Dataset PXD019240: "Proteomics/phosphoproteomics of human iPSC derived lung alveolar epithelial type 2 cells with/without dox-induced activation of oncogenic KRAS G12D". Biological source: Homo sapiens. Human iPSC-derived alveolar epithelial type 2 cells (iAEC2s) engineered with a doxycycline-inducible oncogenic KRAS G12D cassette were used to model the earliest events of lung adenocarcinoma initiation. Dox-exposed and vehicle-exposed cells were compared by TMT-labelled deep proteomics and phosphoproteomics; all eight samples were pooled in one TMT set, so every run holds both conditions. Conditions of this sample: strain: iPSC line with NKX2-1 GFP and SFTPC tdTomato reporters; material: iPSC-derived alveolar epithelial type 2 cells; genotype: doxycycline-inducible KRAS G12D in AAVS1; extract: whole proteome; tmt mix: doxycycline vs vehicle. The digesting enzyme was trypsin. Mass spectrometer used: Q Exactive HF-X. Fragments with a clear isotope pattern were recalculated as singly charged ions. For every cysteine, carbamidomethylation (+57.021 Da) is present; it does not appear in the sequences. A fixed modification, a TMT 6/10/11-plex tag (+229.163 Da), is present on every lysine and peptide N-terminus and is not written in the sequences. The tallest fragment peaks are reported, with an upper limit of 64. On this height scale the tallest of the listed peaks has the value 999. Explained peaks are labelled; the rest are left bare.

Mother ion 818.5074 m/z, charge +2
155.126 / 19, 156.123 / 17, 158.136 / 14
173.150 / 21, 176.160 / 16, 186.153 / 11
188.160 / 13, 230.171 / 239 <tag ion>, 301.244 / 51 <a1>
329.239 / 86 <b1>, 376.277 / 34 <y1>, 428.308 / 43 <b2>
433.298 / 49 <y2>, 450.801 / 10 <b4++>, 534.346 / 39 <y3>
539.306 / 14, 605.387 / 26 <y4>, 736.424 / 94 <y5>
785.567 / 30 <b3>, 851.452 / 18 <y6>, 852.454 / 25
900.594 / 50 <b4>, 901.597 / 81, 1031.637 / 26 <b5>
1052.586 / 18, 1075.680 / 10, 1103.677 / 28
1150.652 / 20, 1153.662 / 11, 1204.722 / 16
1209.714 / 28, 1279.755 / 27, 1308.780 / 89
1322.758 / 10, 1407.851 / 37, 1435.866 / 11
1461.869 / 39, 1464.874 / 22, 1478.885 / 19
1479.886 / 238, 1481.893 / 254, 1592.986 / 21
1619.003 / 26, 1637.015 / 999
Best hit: VVKDMATGK
Probability correct: 0.99
Lower-ranked matches: n/a
Precursor mass error: +0.3 ppm
Bonds covered: 8 of 8
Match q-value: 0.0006